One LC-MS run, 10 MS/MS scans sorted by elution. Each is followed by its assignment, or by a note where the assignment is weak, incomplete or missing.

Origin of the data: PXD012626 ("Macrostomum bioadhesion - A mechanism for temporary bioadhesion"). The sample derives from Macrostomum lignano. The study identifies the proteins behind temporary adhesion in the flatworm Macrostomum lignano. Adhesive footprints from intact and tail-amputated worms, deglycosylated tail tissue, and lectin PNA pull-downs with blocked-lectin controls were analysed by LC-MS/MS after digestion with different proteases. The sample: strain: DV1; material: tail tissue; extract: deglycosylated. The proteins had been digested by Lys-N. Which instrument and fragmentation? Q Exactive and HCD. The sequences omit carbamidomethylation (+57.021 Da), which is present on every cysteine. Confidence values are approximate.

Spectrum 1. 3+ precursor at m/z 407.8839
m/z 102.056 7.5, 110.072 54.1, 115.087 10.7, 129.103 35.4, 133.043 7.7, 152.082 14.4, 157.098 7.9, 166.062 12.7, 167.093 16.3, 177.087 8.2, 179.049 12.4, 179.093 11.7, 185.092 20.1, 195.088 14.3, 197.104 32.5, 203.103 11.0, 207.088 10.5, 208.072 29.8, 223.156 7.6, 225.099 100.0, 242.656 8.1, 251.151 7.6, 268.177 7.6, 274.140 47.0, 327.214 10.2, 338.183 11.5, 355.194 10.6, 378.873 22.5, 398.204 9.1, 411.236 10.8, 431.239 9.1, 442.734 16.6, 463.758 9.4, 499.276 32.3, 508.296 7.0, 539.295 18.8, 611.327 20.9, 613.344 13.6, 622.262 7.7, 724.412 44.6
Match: SHLGRPDGKPSA
Confidence: probable
Other candidates: -
Modifications: none; Error: +3.0 ppm; Specificity: one end was not made by the enzyme; Stretches of unproven order: G4-K9, S11-A12
Fragment annotation:
m/z 110.072: imm H
m/z 157.098: internal PS-CO
m/z 177.087: y2
m/z 185.092: internal PS
m/z 197.104: a2
m/z 207.088: b2-H2O
m/z 223.156: internal HL-CO
m/z 225.099: b2
m/z 251.151: internal HL
m/z 274.140: y3
m/z 327.214: internal LGR
m/z 338.183: b3
m/z 378.873: y11+++
m/z 398.204: internal PDGK
m/z 442.734: y9++
m/z 499.276: y10++

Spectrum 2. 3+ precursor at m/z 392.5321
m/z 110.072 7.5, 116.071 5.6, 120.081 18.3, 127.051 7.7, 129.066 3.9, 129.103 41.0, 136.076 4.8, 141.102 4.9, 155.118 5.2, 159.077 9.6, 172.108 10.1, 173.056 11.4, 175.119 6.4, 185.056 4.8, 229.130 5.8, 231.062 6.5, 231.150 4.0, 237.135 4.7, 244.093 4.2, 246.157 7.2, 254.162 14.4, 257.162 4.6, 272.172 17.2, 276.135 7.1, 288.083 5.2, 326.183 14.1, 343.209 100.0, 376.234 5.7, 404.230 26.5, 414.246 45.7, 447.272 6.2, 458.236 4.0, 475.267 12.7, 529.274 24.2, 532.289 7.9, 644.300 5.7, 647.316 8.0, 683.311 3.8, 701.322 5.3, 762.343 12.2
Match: KAGFAGDDAPRA
Confidence: secure
Other candidates: -
Modifications: none; Error: +1.2 ppm; Specificity: one end was not made by the enzyme; Stretches of unproven order: K1-G3, R11-A12
Fragment annotation:
m/z 120.081: imm F
m/z 129.066: internal AG
m/z 172.108: y3++
m/z 173.056: internal GD
m/z 229.130: y2-NH3
m/z 231.062: internal DD
m/z 244.093: internal AGD
m/z 246.157: y2
m/z 254.162: internal PR
m/z 257.162: b3
m/z 276.135: internal AGF
m/z 288.083: internal GDD
m/z 326.183: y3-NH3
m/z 343.209: y3
m/z 376.234: a4
m/z 404.230: b4
m/z 414.246: y4
m/z 447.272: a5
m/z 458.236: b5-NH3
m/z 475.267: b5
m/z 529.274: y5
m/z 532.289: b6
m/z 644.300: y6
m/z 647.316: b7
m/z 683.311: y7-H2O
m/z 701.322: y7
m/z 762.343: b8

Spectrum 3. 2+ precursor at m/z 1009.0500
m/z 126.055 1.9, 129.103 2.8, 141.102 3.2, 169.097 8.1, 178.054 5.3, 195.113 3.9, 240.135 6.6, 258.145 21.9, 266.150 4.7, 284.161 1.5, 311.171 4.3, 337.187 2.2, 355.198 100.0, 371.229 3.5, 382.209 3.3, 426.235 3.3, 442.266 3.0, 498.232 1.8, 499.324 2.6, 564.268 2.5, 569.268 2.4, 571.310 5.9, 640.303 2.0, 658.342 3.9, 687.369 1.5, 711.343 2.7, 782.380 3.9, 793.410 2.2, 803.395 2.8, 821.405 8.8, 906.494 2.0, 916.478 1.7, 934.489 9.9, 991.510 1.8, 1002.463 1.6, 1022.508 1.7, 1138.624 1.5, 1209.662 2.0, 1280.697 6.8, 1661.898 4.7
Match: KLASVPSGGGAAAAAAPAAAAPPAA as its M+1 isotope
Confidence: probable
Other candidates: -
Modifications: none; Protein: Large ribosomal subunit protein P2 (BOX15_Mlig024093g2, A0A267EGM8); Stretches of unproven order: K1-V5, P6-A14, P17-A20, P23-A25
Fragment annotation:
m/z 141.102: internal AP-CO
m/z 169.097: internal AP
m/z 195.113: internal PP
m/z 240.135: y3-H2O
m/z 258.145: y3
m/z 266.150: internal APP
m/z 284.161: internal SVP
m/z 311.171: internal AAAP
m/z 337.187: y4-H2O
m/z 355.198: y4
m/z 371.229: internal LASV
m/z 382.209: internal PAAAA
m/z 426.235: y5
m/z 499.324: b5
m/z 1138.624: b14
m/z 1209.662: b15
m/z 1280.697: b16
m/z 1661.898: b21

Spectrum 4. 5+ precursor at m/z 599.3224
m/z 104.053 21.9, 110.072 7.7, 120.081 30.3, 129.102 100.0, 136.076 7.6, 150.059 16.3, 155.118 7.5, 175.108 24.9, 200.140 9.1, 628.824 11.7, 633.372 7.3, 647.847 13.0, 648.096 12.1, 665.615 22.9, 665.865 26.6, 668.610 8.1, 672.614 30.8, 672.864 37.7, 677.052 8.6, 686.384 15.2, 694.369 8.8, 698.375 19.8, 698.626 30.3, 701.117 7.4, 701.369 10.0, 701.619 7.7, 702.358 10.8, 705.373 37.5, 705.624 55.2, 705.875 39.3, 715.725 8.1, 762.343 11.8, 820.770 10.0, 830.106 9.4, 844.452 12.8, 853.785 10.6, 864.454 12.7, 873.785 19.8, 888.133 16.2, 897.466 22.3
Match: KAGFAGDDAPRAVFPSIVGRPRHQGVMVG
Confidence: uncertain
Other candidates: -
Fragment annotation:
m/z 104.053: imm M
m/z 110.072: imm H
m/z 120.081: imm F
m/z 175.108: y2
m/z 200.140: b2
m/z 628.824: b13++
m/z 702.358: b14++
m/z 762.343: b8
m/z 844.452: b24+++

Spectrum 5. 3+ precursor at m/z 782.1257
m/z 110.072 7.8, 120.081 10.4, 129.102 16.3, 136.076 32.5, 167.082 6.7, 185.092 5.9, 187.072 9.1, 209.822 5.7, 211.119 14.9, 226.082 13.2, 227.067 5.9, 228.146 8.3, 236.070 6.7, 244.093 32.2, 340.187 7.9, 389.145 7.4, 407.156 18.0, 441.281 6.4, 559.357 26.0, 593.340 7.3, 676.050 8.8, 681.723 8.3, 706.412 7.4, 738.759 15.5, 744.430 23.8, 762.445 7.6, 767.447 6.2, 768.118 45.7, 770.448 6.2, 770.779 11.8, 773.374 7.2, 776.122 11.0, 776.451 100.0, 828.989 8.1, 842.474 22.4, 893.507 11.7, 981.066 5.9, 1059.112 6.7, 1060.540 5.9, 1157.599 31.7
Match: ARRGGVKRISGLIYEETRAVL
Confidence: probable
Other candidates: -
Modifications: none; Error: +2.3 ppm; Specificity: one end was not made by the enzyme; Stretches of unproven order: A1-R2, G4-R8, I9-E15, T17-L21
Fragment annotation:
m/z 136.076: imm Y
m/z 211.119: b2-NH3
m/z 228.146: b2
m/z 441.281: b8++
m/z 559.357: y5
m/z 706.412: y19+++
m/z 776.122: prec-H2O+++
m/z 776.451: prec-NH3+++
m/z 828.989: b15++
m/z 893.507: b16++
m/z 981.066: y18++
m/z 1059.112: y19++

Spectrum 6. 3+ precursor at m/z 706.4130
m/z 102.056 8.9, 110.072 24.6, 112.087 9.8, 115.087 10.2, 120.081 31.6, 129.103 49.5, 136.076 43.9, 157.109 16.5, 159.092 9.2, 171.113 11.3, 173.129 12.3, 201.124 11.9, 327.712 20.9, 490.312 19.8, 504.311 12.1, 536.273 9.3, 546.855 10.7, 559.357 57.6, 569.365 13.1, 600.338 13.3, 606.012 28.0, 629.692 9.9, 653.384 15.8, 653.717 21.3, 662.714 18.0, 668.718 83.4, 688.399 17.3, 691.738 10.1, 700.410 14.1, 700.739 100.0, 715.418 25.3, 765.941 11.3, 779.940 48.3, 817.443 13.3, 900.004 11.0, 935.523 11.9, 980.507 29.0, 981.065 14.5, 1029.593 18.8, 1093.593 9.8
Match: RGGVKRISGLIYEETRAVL
Confidence: probable
Other candidates: -
Modifications: none; Error: +2.6 ppm; Specificity: one end was not made by the enzyme; Stretches of unproven order: G2-R6, I7-L10, T15-L19
Fragment annotation:
m/z 102.056: imm E
m/z 112.087: imm R-NH3
m/z 136.076: imm Y
m/z 171.113: internal GL
m/z 173.129: internal IS-CO
m/z 201.124: internal IS
m/z 327.712: b6++
m/z 504.311: b10-NH3++
m/z 559.357: y5
m/z 569.365: b11++
m/z 688.399: y6
m/z 700.410: prec-H2O+++
m/z 700.739: prec-NH3+++
m/z 715.418: b13++
m/z 779.940: b14++
m/z 817.443: y7
m/z 900.004: b16-NH3++
m/z 935.523: b17-NH3++
m/z 980.507: y8
m/z 981.065: y18++
m/z 1093.593: y9

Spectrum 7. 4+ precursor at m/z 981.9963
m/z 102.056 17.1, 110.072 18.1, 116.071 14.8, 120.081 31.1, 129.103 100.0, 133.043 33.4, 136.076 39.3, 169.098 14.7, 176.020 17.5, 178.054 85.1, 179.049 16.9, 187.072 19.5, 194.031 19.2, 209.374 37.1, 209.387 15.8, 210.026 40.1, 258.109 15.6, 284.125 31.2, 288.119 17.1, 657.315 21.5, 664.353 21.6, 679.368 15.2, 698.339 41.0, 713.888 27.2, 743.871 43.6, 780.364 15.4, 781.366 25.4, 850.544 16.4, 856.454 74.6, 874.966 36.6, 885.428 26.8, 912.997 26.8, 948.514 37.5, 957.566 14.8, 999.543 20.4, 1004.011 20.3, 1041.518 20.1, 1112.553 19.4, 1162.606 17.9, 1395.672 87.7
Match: KLLEESQRSGGAAVGLDLATGEACLPADAGVLDNHCVK as its M+3 isotope
Confidence: probable
Other candidates: -
Modifications: only the fixed ones; Stretches of unproven order: K1-A13, G15-D17, T20-L25, P26-D28, G30-V31, L32-D33, N34-K38
Fragment annotation:
m/z 102.056: imm E
m/z 110.072: imm H
m/z 129.103: y1-H2O
m/z 133.043: imm C(cam)
m/z 258.109: internal GEA
m/z 284.125: internal PAD
m/z 288.119: internal TGE
m/z 657.315: y5
m/z 664.353: b13++
m/z 698.339: y13++
m/z 713.888: b14++
m/z 856.454: b17++
m/z 885.428: y7
m/z 912.997: b18++
m/z 948.514: b19++
m/z 1041.518: y9
m/z 1112.553: y10
m/z 1395.672: y13

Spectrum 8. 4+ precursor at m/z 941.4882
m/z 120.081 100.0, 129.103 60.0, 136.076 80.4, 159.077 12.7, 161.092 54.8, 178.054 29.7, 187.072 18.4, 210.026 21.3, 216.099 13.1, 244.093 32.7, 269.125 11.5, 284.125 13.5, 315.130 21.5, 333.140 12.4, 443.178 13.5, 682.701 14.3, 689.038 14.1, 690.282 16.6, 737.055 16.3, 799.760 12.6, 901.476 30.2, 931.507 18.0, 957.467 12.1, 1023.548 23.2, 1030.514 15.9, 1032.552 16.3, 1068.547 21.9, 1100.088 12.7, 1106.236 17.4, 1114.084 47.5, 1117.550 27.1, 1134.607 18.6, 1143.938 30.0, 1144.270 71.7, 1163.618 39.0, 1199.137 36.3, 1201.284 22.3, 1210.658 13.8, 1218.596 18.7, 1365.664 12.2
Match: KNGRVEIIANDQGNRITPSYVAFTSEGERLIGDAA as its M+1 isotope
Confidence: probable
Other candidates: -
Modifications: none; Stretches of unproven order: K1-D11, Q12-S19, G27-R29, G32-D33
Fragment annotation:
m/z 120.081: imm F
m/z 136.076: imm Y
m/z 159.077: internal EG-CO
m/z 161.092: y2
m/z 187.072: internal EG
m/z 216.099: internal DQ-CO
m/z 244.093: internal DQ
m/z 315.130: y4-H2O
m/z 333.140: y4
m/z 799.760: b22+++
m/z 901.476: y9
m/z 931.507: b17-H2O++
m/z 1023.548: b19-H2O++
m/z 1030.514: y10
m/z 1032.552: b19++
m/z 1068.547: b29+++
m/z 1106.236: b30+++
m/z 1114.084: b20++
m/z 1117.550: y11
m/z 1143.938: b31+++
m/z 1144.270: b31+++ 13C
m/z 1163.618: b21++
m/z 1199.137: b22++
m/z 1201.284: b33+++
m/z 1210.658: b11
m/z 1218.596: y12
m/z 1365.664: y13

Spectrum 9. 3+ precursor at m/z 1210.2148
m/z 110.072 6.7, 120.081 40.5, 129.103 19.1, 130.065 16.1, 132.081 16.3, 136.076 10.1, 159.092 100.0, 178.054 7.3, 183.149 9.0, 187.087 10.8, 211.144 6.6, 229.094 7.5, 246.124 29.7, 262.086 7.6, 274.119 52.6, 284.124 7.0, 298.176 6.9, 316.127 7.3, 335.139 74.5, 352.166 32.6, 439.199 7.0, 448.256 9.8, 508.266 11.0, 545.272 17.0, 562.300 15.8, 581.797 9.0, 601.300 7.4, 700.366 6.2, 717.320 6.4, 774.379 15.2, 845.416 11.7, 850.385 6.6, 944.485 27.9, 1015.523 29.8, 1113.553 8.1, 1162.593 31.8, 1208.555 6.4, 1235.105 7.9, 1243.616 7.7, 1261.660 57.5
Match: KVGYNPDAVAFVPISGWHGDNMIEESNN[Deamidated]M[Oxidation]SWF
Confidence: outside chance
Other candidates: KVGYNPDAVAFVPISGWHGDNMIEESN[Deamidated]NM[Oxidation]SWF [outside chance]; KVGYNPDAVAFVPISGWHGDNMIEESNNM[Oxidation]SWF as its M+1 isotope [outside chance]; KVGYNPDAVAFVPISGWHGDN[Deamidated]MIEESNNM[Oxidation]SWF [outside chance]
Deamidation and a 13C precursor both add about 1 Da.
Fragment annotation for the leading candidate:
m/z 110.072: imm H
m/z 120.081: imm F
m/z 136.076: imm Y
m/z 159.092: imm W
m/z 211.144: b2-NH3
m/z 246.124: internal SW-CO
m/z 274.119: internal SW
m/z 284.124: internal PDA
m/z 298.176: internal PIS
m/z 352.166: y2
m/z 439.199: y3
m/z 448.256: b4
m/z 508.266: b10++
m/z 545.272: b5-NH3
m/z 562.300: b5
m/z 581.797: b11++
m/z 601.300: internal PDAVAF
m/z 774.379: b7
m/z 845.416: b8
m/z 944.485: b9
m/z 1015.523: b10
m/z 1162.593: b11
m/z 1235.105: b23++
m/z 1261.660: b12

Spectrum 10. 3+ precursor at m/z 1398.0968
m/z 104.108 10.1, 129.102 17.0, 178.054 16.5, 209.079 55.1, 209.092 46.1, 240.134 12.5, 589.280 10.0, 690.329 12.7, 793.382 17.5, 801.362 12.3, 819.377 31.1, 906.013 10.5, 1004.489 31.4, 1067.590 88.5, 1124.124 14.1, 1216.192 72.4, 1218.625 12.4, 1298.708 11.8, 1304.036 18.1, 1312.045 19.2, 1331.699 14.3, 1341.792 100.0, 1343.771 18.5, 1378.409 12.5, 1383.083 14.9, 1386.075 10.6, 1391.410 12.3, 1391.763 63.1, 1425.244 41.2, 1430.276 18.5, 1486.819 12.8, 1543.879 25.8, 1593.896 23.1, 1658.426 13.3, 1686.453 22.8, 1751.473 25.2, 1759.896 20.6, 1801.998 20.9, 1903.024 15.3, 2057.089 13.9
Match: KEETTTEGKTLIEALDAIIPPERPTDKPLRLPLQDVY as its M+2 isotope
Confidence: probable
Other candidates: -
Modifications: none; Stretches of unproven order: K1-T5, G8-K9, T10-L11, E13-D16, A17-I18, P20-E22, R23-D26, K27-Y37
Fragment annotation:
m/z 240.134: b2-H2O
m/z 589.280: b5
m/z 690.329: b6
m/z 801.362: b7-H2O
m/z 819.377: b7
m/z 906.013: y15++
m/z 1004.489: b9
m/z 1067.590: y18++
m/z 1124.124: y19++
m/z 1216.192: y21++
m/z 1218.625: b11
m/z 1331.699: b12
m/z 1341.792: y11
m/z 1391.410: prec-H2O+++
m/z 1391.763: prec-NH3+++
m/z 1425.244: b26++
m/z 1430.276: y25++
m/z 1486.819: y26++
m/z 1593.896: y28++
m/z 1686.453: y30++
m/z 1759.896: b16
m/z 2057.089: b19